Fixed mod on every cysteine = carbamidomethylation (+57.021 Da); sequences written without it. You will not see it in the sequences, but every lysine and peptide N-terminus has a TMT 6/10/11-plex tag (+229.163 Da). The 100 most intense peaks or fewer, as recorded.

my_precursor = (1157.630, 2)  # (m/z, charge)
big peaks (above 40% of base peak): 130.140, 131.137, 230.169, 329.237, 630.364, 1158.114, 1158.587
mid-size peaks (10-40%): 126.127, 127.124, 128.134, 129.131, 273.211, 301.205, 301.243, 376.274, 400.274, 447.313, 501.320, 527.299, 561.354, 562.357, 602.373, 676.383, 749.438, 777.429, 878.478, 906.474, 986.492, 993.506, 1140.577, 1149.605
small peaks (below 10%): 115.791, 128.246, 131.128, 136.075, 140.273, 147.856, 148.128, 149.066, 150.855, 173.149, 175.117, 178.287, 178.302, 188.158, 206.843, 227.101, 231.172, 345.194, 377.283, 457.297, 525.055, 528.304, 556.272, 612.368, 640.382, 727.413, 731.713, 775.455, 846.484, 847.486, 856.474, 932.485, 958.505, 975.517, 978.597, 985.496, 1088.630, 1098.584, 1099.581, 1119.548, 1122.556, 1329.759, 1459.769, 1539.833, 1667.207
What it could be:
1. APELSEEIQLEAVDNAK | 99%
Modifications: only the fixed ones | Elemental formula: C95[13C]8H170N22[15N]2O35 | Calculated mass: 2313.2470 Da | Intensity explained: 49% | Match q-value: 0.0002 | Neutral mass: 2313.245 Da
Peak annotations: cleaved tag 230.17 | tag reporter 131.14 | tag reporter 130.14 | tag reporter 126.13 | tag reporter 127.12 | tag reporter 129.13 | b1 301.21 | y3 561.35 | tag reporter 128.13 | a1 273.21 | y1 376.27 | y4 676.38 | y3+i 562.36 | b3 527.30 | y2 447.31 | b7+i 986.49 | b4 640.38 | b7 985.50 | y5 775.46 | cleaved tag+i 231.17 | y8 1088.63 | b8 1098.58 | b8+i 1099.58 | b12 1539.83 | b3+i 528.30 | y6 846.48 | y7 975.52 | b6 856.47 | y10 1329.76 | b5 727.41 | y7-NH3 958.51

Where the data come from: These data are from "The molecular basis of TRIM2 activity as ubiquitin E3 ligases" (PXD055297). Species in the dataset: Homo sapiens and Mus musculus. Conditions of this sample: method: TMT isobaric labelling, high pH reversed-phase fractionation, nanoLC-MS/MS DDA; fraction: fraction 7. Proteins were cut into peptides with trypsin. Fragmented by HCD.